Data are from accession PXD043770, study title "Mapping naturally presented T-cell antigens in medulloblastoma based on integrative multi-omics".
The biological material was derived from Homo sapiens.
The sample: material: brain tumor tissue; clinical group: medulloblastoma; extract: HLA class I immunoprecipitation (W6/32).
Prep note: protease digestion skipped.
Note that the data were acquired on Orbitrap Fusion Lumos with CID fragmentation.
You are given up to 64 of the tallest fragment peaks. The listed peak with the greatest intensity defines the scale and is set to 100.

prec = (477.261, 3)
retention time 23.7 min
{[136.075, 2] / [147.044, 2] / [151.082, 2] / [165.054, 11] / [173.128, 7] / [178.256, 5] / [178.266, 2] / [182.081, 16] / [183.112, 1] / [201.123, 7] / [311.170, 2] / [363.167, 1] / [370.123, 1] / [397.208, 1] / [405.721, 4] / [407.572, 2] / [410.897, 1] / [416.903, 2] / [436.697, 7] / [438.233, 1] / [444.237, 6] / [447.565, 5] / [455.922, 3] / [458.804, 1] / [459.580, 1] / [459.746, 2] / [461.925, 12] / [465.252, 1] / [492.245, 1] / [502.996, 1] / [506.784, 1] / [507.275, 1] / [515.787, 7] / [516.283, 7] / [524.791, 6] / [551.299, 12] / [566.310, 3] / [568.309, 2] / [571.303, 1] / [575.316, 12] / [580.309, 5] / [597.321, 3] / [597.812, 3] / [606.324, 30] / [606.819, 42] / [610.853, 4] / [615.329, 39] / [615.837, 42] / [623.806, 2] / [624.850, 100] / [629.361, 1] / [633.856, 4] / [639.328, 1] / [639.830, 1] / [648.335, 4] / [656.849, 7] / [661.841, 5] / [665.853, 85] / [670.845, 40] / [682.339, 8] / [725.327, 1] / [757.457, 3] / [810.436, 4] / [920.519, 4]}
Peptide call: VTQYKKGKDSLY
Conf.: very strong
Intensity explained: 66%; Neutral mass: 1428.761 Da
Fragment ions:
- y1+, 182.081
- y6+, 682.339
- y7+, 810.436
- y7++, 405.721
- y9++, 551.299
- y10++, 615.329
- y11++, 665.853
- y11+++, 444.237
- b2+, 201.123
- b4+, 492.245
- b9++, 524.791
- b10++, 568.309
- b11++, 624.850
- y7-NH3++, 397.208
- y8-H2O+, 920.519
- y10-H2O++, 606.324
- y10-NH3++, 606.819
- y11-H2O++, 656.849
- b2-H2O+, 183.112
- b3-H2O+, 311.170
- b9-H2O++, 515.787
- b9-NH3++, 516.283
- a2+, 173.128
- immonium Y, 136.075